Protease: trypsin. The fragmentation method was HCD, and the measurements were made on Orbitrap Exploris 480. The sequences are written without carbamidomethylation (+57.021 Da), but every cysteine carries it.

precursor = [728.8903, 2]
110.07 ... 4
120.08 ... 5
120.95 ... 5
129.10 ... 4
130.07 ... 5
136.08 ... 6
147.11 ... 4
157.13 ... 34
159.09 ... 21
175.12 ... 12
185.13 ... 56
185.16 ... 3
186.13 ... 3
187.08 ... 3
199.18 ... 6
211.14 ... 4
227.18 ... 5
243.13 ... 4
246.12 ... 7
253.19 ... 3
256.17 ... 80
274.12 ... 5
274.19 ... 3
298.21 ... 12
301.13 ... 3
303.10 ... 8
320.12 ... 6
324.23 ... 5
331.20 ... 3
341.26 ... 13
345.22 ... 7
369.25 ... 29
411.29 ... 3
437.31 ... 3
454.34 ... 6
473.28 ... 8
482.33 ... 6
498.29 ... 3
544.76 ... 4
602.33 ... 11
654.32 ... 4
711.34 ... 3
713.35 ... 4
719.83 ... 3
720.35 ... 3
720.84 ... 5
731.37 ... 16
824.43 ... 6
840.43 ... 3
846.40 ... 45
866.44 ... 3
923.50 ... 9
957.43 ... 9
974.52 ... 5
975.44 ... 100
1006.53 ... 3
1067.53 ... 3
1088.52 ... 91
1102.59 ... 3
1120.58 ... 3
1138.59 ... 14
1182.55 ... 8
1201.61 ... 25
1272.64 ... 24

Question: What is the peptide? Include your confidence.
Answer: ALALLEDEEQAVR
How sure: near certain, 99%

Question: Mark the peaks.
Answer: 157.13 a2+, 175.12 y1+, 185.13 b2+, 186.13 b2+ isotope, 199.18 internal LL-CO, 227.18 internal LL, 243.13 internal LE, 256.17 b3+, 274.19 y2+, 298.21 internal LAL, 341.26 a4+, 345.22 y3+, 369.25 b4+, 411.29 internal LALL, 454.34 a5+, 473.28 y4+, 482.33 b5+, 544.76 y9++, 602.33 y5+, 713.35 y6-H2O+, 731.37 y6+, 846.40 y7+, 957.43 y8-H2O+, 975.44 y8+, 1088.52 y9+, 1201.61 y10+, 1272.64 y11+

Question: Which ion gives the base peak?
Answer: Peak at m/z 975.44, assigned y8+: the last 8 residues (EDEEQAVR), charge 1+.

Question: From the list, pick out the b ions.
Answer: b2, b3, b4 and b5.